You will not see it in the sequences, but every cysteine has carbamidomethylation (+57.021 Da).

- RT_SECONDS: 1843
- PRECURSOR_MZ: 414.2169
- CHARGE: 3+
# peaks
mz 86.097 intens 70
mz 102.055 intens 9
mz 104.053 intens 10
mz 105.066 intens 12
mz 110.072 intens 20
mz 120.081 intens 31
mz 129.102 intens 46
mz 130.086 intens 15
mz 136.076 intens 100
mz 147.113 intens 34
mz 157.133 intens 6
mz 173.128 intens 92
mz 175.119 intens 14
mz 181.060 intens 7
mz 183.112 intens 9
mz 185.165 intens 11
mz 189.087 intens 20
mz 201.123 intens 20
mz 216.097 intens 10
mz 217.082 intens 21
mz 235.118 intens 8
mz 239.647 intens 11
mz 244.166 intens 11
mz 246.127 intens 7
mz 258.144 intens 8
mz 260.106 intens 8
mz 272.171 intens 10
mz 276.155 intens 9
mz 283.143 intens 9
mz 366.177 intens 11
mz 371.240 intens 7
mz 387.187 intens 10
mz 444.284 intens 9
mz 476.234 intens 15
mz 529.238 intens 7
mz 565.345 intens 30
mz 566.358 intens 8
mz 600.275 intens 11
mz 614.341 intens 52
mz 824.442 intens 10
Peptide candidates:
1. SISEMQPHLAK	90%
Modified residues: none | Molecular formula: C53H89N15O17S | Monoisotopic mass: 1239.6282 Da | Intensity explained: 45% | Organism: Nasonia vitripennis | Neutral mass: 1239.629 Da | Order not shown by the fragments: S1-I2, S3-E4, M5-Q6, P7-A10
What each peak is: 173.128 a2 | 86.097 imm L/I | 129.102 y1-H2O | 147.113 y1 | 565.345 y5 | 110.072 imm H | 201.123 b2 | 130.086 y1-NH3 | 824.442 y7 | 104.053 imm M | 102.055 imm E | 183.112 b2-H2O
Probable second peptide in the scan: DLHYAYAEEK, 3+, precursor 413.53. Ions: 276.155 y2 | 366.177 b3 | 476.234 y4 | 529.238 b4 | 600.275 b5

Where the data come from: The sample was taken from Nasonia vitripennis. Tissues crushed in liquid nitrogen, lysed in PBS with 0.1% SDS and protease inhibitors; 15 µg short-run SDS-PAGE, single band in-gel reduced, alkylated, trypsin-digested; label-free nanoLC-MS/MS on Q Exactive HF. The protein sample was treated with trypsin for digestion. Instrument | Q Exactive HF.